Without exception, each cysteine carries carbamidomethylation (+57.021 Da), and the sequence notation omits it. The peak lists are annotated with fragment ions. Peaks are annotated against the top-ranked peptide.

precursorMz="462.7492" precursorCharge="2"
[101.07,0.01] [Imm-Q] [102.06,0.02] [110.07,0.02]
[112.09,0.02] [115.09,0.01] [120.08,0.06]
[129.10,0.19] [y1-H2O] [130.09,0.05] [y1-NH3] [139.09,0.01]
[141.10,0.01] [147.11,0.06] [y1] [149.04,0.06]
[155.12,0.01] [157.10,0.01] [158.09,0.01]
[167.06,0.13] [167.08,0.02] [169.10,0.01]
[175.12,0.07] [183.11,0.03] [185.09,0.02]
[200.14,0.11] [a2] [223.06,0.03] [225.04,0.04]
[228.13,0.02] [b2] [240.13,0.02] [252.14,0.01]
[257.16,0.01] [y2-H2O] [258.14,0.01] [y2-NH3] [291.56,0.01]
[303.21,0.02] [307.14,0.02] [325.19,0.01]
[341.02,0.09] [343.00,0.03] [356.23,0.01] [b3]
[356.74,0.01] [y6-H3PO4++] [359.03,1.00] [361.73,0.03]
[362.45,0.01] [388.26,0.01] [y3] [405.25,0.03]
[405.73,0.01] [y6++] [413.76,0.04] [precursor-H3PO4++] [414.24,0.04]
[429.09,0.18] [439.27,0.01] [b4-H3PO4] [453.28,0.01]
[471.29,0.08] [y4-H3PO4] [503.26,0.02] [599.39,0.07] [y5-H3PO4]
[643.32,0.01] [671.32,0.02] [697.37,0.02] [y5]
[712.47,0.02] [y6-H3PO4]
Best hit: NLKT[Phospho]LQK
Assignment confidence: probable
Next best: NIKT[Phospho]LQK (unlikely)
I/L variants: identical fragment masses.
Mods: phosphorylation on T4 | Molecular formula: C37H70N11O14P | Matched intensity: 25% | Cleavages seen: 5 of 6 | Precursor neutral mass: 923.484 Da

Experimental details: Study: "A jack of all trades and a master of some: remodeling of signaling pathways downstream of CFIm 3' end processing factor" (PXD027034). Organism of origin: Homo sapiens. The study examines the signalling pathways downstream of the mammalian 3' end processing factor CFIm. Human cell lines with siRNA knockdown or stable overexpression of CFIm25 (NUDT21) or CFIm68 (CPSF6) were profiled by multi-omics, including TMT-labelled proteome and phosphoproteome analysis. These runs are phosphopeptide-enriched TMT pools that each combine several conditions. MS used: Q Exactive HF.